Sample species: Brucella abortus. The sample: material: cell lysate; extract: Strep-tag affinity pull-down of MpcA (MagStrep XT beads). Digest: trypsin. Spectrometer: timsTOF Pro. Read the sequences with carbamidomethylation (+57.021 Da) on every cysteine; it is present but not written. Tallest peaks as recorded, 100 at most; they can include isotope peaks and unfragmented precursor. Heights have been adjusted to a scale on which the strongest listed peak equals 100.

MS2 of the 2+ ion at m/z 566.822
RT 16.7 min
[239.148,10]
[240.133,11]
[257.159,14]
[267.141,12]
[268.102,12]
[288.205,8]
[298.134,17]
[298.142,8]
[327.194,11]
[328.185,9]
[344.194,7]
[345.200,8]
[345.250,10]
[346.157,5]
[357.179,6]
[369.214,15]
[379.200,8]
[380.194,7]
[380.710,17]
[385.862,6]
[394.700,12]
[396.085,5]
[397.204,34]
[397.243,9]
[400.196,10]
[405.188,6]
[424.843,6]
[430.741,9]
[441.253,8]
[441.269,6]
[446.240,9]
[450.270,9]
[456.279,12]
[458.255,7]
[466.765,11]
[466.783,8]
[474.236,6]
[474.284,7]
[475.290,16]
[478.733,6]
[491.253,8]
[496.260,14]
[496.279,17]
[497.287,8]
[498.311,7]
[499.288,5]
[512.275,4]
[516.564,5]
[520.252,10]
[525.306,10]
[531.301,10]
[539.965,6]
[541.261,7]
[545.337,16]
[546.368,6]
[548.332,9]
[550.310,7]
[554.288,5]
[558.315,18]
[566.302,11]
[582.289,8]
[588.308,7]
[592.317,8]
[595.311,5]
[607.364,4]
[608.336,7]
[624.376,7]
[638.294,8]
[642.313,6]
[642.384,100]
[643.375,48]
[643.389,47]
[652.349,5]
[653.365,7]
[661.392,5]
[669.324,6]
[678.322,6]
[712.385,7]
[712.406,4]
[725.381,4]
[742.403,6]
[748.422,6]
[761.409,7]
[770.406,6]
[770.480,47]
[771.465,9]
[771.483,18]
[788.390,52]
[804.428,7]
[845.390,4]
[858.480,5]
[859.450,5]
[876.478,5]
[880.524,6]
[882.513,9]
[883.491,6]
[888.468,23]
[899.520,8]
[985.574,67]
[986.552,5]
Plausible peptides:
1) FSQKPAEVVK (99%)
Molecular formula: C52H85N13O15
Monoisotopic mass: 1131.6288 Da
Intensity explained: 43%
Backbone bonds with an ion: 6 of 9
From protein: Large ribosomal subunit protein uL13 (rplM, Q57DW1)
Residues: 4-13
Protein's organism: Brucella abortus
Specificity: one end was not made by the enzyme
Fragment assignments: 642.384 is y6; 985.574 is y9; 788.390 is b7; 643.389 is y6 iso1; 770.480 is y7; 771.483 is y7 iso1; 558.315 is precursor-NH3++; 496.279 is int PAEVV; 545.337 is y5; 456.279 is y4-H2O; 394.700 is b7++; 345.250 is y3; 328.185 is int EVV; 441.253 is y8-NH3++; 491.253 is b4; 497.287 is int PAEVV iso1; 298.142 is int PAE; 344.194 is int SQK; 474.284 is y4; 624.376 is y6-H2O; 588.308 is b5; 642.313 is b6-NH3; 474.236 is b4-NH3; 880.524 is y8-H2O